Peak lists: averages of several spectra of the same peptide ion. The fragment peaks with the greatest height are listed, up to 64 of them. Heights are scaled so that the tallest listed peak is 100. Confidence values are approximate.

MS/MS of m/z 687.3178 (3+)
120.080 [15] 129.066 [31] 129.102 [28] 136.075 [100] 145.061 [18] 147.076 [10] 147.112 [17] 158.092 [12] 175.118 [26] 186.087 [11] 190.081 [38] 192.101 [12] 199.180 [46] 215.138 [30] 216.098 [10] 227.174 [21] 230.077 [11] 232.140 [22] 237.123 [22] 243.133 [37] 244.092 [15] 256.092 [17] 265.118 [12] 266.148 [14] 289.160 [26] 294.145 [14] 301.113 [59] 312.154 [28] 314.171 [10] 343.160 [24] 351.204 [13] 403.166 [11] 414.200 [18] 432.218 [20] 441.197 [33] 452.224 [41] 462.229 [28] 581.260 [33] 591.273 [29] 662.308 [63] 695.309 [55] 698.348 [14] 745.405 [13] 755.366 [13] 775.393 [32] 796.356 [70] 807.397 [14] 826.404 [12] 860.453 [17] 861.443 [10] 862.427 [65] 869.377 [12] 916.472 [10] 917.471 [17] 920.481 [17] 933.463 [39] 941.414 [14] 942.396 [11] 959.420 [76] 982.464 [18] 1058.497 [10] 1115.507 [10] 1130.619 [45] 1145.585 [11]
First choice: IIEC(cam)IDNSGVYTNEYGGR (near certain, 99%)
Calculated mass: 2058.9317 Da; Bond coverage: 11 of 17; Taxon: Homo sapiens
Identified fragments:
175.12,y1
232.14,y2
289.16,y3
452.22,y4
581.26,y5
695.31,y6
796.36,y7
959.42,y8
1058.50,y9
1115.51,y10
227.17,b2
158.09,y1-NH3
941.41,y8-H2O
942.40,y8-NH3
199.18,a2
343.16,int(IDN)
403.17,int(IEC(cam))
136.08,Y immonium

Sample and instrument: Sample species: Homo sapiens. Fragmented using HCD.